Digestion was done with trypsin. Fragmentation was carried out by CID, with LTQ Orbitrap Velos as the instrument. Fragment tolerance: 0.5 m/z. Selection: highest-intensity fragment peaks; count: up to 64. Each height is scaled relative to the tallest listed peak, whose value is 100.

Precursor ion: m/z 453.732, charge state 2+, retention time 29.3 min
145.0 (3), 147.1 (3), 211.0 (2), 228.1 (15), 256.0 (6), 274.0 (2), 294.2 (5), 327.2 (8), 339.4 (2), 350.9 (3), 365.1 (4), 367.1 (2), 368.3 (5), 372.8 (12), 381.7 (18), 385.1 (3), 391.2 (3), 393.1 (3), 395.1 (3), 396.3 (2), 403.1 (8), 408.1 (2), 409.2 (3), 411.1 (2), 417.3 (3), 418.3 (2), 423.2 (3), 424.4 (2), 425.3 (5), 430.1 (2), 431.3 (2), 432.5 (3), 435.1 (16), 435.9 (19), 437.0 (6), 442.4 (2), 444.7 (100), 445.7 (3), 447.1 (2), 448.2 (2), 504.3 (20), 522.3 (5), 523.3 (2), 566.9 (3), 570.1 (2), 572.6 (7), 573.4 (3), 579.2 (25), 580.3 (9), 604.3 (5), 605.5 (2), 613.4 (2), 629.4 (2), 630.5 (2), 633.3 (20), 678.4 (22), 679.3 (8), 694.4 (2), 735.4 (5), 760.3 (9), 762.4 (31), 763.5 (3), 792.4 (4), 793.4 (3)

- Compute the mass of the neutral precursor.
  Neutral mass: 905.449 Da; formula: (m/z − 1.00728) × 2.

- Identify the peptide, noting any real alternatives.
  GSEEPLFK
Est. probability: 0.98

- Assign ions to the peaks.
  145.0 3 b2
147.1 3 y1
211.0 2 n/a
228.1 15 n/a
256.0 6 b3-H2O
274.0 2 b3
294.2 5 y2
327.2 8 n/a
339.4 2 n/a
350.9 3 n/a
365.1 4 n/a
367.1 2 n/a
368.3 5 n/a
372.8 12 y6-H2O++
381.7 18 y6++
385.1 3 b4-H2O
391.2 3 n/a
393.1 3 n/a
395.1 3 n/a
396.3 2 n/a
403.1 8 b4
408.1 2 n/a
409.2 3 n/a
411.1 2 n/a
417.3 3 n/a
418.3 2 n/a
423.2 3 n/a
424.4 2 n/a
425.3 5 n/a
430.1 2 n/a
431.3 2 n/a
432.5 3 n/a
435.1 16 n/a
435.9 19 n/a
437.0 6 n/a
442.4 2 n/a
444.7 100 prec-H2O++
445.7 3 n/a
447.1 2 n/a
448.2 2 n/a
504.3 20 y4
522.3 5 n/a
523.3 2 n/a
566.9 3 n/a
570.1 2 n/a
572.6 7 n/a
573.4 3 n/a
579.2 25 n/a
580.3 9 n/a
604.3 5 n/a
605.5 2 n/a
613.4 2 b6
629.4 2 n/a
630.5 2 n/a
633.3 20 y5
678.4 22 n/a
679.3 8 n/a
694.4 2 n/a
735.4 5 n/a
760.3 9 b7
762.4 31 y6
763.5 3 y6 13C
792.4 4 n/a
793.4 3 n/a

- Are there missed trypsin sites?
  Count: 0.

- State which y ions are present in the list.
  y1, y2, y4, y5 and y6.

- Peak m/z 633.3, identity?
  m/z 633.3, ion y5, the last 5 residues (EPLFK), charge 1+.

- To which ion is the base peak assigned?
  The annotation at m/z 444.7 is prec-H2O++, which stands for the whole peptide after loss of water.